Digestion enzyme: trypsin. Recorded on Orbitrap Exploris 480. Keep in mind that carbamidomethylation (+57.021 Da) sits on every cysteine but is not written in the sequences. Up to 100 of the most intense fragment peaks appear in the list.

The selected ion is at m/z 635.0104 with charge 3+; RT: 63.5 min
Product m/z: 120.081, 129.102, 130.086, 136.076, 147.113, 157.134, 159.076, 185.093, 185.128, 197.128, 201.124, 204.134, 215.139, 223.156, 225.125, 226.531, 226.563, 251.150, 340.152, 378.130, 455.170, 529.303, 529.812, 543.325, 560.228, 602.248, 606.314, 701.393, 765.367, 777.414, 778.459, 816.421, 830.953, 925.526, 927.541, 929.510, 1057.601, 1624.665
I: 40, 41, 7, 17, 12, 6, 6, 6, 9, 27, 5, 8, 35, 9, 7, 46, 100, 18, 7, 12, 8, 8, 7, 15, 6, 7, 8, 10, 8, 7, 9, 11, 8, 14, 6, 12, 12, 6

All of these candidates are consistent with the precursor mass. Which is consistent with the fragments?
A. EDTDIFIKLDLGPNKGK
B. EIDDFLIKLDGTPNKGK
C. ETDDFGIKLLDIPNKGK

Choice B, EIDDFLIKLDGTPNKGK. How many b and y ions match? 3 for A, 9 for B and 3 for C.

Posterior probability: 99%
Annotation:
129.102	y1-H2O+
120.081	immonium F
215.139	a2+
543.325	y5+
147.113	y1+
1057.601	y10+
378.130	internal DDF
929.510	y9+
816.421	y8+
701.393	y7+
830.953	y15++
204.134	y2+
529.303	y10++
225.125	b2-H2O+
602.248	b5-H2O+
130.086	y1-NH3+
340.152	b3-H2O+